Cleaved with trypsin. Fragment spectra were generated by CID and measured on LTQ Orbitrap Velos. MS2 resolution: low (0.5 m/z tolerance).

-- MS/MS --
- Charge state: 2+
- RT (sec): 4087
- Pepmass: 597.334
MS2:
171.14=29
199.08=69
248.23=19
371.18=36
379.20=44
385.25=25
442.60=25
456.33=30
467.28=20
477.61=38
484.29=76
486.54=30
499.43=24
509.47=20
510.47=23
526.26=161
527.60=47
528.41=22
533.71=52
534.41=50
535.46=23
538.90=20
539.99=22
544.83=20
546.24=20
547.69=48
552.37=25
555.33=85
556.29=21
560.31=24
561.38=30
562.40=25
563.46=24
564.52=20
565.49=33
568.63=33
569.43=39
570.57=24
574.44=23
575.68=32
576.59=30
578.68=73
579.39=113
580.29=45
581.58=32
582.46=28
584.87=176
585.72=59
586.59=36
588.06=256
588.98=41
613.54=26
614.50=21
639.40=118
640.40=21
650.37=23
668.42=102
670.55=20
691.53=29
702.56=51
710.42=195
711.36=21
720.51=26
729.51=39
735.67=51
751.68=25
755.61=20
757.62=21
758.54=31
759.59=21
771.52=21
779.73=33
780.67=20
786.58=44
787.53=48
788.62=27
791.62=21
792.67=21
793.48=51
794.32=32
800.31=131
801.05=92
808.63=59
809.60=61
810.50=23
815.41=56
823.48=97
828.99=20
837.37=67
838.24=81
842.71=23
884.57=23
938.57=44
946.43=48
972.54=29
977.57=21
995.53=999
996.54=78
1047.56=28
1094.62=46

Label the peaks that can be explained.
171.14 a2, 199.08 b2, 248.23 y2, 371.18 b4, 379.20 y3, 484.29 b5, 526.26 y4, 555.33 b6, 556.29 b6 M+1, 588.06 prec-H2O²⁺, 639.40 y5, 650.37 b7-H2O, 668.42 b7, 710.42 y6, 711.36 y6 M+1, 815.41 b8, 823.48 y7, 938.57 y8, 946.43 b9, 977.57 y9-H2O, 995.53 y9, 996.54 y9 M+1, 1047.56 b10, 1094.62 y10

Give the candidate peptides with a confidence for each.
VVGDLAIFMTK
Confidence in the match: confident, 99%
Also possible: none